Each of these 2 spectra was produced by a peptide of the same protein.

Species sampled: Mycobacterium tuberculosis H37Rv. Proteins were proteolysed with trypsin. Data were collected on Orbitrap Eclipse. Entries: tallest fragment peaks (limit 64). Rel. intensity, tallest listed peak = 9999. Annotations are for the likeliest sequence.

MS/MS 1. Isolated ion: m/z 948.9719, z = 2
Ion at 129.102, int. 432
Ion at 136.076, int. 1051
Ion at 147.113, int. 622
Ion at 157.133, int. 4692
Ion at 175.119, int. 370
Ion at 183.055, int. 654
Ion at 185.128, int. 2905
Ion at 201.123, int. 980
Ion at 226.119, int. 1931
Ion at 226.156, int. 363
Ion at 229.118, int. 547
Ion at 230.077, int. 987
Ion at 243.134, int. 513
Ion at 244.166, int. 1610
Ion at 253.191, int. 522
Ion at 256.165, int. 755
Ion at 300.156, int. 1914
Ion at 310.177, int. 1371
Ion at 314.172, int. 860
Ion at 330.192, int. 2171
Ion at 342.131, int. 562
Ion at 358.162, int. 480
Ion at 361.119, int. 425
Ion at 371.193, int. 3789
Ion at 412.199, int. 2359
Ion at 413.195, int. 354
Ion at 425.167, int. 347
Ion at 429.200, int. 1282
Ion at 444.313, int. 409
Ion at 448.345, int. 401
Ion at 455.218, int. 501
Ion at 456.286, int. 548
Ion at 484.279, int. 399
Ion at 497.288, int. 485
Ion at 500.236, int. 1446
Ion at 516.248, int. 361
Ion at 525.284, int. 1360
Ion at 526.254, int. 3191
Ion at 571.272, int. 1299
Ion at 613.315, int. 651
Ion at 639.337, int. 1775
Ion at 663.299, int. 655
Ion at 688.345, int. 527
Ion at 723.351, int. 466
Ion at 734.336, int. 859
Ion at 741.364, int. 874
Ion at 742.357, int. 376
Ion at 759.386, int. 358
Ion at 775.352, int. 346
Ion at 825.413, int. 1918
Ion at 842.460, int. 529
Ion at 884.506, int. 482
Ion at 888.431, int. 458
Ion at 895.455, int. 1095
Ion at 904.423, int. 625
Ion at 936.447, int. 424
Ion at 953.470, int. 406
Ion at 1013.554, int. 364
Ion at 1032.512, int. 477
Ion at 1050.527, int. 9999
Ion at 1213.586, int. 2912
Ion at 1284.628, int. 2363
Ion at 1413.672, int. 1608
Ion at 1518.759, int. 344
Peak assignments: y1 +K = 147.113, y2 +Y = 310.177, y4 +SE = 526.254, y5 +I = 639.337, y6 +W = 825.413, y7 +Q = 953.470, y8 +P = 1050.527, y9 +Y = 1213.586, y10 +A = 1284.628, y11 +E = 1413.672, b2 +AI = 185.128, b3 +A = 256.165, b4 +D = 371.193, b5 +I = 484.279, b6 +E = 613.315, y1-H2O = 129.102, y7-NH3 = 936.447, y8-H2O = 1032.512, a2 = 157.133, a5 = 456.286, IS internal = 201.123, PQ internal = 226.119, DI internal = 229.118, IE internal = 243.134, IAD internal = 300.156, IEA internal = 314.172, DIE internal = 358.162, PQW internal = 412.199, ADIE internal = 429.200, WISE internal = 516.248, PQWI internal = 525.284, imm Y = 136.076
What it could be:
- AIADIEAYPQWISEYK - secure, 99%

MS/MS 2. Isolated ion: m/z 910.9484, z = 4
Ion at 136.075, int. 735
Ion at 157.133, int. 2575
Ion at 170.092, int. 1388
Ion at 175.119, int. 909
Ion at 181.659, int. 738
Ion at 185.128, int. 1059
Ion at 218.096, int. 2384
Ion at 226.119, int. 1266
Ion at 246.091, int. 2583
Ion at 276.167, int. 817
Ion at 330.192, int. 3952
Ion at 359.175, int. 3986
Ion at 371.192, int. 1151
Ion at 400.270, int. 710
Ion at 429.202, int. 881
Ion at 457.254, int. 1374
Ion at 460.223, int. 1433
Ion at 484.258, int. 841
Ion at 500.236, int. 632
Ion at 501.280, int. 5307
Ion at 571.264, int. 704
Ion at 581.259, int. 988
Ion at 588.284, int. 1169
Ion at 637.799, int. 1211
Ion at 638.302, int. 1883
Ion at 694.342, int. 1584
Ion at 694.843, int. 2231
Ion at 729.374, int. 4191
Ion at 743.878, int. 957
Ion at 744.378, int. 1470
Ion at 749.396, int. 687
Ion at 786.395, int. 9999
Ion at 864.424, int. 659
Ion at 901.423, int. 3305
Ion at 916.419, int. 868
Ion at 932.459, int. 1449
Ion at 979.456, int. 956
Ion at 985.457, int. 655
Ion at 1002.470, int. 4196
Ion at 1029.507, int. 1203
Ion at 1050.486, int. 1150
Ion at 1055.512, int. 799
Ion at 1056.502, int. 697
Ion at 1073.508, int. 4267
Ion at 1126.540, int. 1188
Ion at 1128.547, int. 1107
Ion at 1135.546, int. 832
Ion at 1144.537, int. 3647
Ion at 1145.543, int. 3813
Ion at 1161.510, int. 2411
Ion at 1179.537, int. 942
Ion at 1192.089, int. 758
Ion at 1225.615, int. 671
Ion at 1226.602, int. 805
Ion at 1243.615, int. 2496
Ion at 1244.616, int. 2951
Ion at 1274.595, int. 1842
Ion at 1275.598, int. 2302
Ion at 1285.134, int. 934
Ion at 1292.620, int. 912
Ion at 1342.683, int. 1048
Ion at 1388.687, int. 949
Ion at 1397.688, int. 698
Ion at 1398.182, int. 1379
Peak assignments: y1 +R = 175.119, y3 +PK = 400.270, y6 +EGY = 749.396, y7 +D = 864.424, y8 +D = 979.456, y9 +A = 1050.486, y10 +E = 1179.537, y11 +L = 1292.620, y15+++ = 588.284, y19++ = 1135.546, y20++ +I = 1192.089, y21++ +W = 1285.134, y23++ +PQ = 1397.688, b2 +AI = 185.128, b4 +AD = 371.192, y10-H2O = 1161.510, y10-H2O++ = 581.259, y11-H2O = 1274.595, y11-NH3 = 1275.598, y11-H2O++ = 637.799, y11-NH3++ = 638.302, y12-NH3 = 1388.687, y12-H2O++ = 694.342, y12-NH3++ = 694.843, y19-H2O++ = 1126.540, b10-NH3 = 1055.512, a2 = 157.133, ADIE internal = 429.202, AYPQ internal = 460.223, imm Y = 136.075, y23++ iso1 = 1398.182
What it could be:
- AIADIEAYPQWISEYKEVEILEADDEGYPKR - secure, 99%

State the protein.
Conserved protein TB16.3 (TB16.3, O53519).

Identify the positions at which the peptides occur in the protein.
AIADIEAYPQWISEYK (21-36), AIADIEAYPQWISEYKEVEILEADDEGYPKR (21-51).

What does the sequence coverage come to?
31 of 144 residues (22%).